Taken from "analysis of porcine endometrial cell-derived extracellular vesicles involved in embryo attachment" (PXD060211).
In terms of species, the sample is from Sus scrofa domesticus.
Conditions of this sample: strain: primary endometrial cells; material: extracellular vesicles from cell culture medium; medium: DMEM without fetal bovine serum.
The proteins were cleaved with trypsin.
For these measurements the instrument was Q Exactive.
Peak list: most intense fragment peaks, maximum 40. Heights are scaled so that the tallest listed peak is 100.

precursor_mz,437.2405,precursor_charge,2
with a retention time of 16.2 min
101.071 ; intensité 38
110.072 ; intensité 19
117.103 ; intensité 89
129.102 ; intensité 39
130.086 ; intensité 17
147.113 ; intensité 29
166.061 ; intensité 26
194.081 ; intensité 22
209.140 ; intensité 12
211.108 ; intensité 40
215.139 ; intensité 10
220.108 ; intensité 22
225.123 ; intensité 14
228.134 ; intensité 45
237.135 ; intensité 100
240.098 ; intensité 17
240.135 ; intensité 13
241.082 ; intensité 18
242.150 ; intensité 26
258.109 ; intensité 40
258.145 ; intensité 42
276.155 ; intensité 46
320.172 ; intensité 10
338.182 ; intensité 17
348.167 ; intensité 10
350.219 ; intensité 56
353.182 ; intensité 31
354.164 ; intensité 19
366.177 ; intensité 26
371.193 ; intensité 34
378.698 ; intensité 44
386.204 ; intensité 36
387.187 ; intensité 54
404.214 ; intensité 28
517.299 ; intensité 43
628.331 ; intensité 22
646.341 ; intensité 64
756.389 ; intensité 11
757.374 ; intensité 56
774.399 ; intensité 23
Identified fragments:
- 101.071: imm(Q)
- 129.102: y1-H2O
- 130.086: y1-NH3
- 147.113: y1
- 211.108: b2-NH3
- 228.134: b2
- 240.098: int QE-H2O
- 242.150: int LQ
- 258.109: int QE
- 258.145: y2-H2O
- 276.155: y2
- 353.182: int QEL-H2O
- 371.193: int QEL
- 378.698: y6-H2O²⁺
- 386.204: y3-H2O
- 387.187: y3-NH3
- 404.214: y3
- 517.299: y4
- 628.331: y5-H2O
- 646.341: y5
- 756.389: y6-H2O
- 757.374: y6-NH3
- 774.399: y6
Hits:
1) VQELQEK (0.90)
Modified residues: none | Elemental formula: C37H64N10O14 | Precursor error: +7.0 ppm | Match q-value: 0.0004 | Precursor neutral mass: 872.466 Da | Stretches of unproven order: none